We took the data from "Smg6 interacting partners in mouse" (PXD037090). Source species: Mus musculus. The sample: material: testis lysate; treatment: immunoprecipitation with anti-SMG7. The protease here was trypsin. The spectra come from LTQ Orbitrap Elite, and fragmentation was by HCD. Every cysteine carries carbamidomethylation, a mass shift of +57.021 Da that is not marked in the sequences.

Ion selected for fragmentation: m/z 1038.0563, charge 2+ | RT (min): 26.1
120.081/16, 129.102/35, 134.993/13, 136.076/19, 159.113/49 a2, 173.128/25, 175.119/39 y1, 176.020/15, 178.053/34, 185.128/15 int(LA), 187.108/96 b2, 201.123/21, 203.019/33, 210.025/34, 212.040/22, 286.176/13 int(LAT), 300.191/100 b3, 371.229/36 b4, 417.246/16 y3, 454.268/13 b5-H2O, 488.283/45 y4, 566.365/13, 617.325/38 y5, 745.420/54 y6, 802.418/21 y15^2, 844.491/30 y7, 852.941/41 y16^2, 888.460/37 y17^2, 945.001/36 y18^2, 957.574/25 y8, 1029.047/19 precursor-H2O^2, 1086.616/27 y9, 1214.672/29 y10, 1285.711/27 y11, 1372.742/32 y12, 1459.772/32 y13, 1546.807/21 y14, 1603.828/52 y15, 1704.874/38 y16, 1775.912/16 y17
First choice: SVLATGSSSAQELVKEALER [99%]
Formula: C87H151N25O33
Monoisotopic mass: 2074.0906 Da
Error: +3.6 ppm
Share of listed intensity explained: 78%
Cleavages seen: 17 of 19
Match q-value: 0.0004
Protein match: Ras-associating and dilute domain-containing protein (Radil, Q69Z89)
Residues: 109-128
Organism: Mus musculus
Precursor neutral mass: 2074.098 Da
Residues the ladder does not order: S1-V2, L18-E19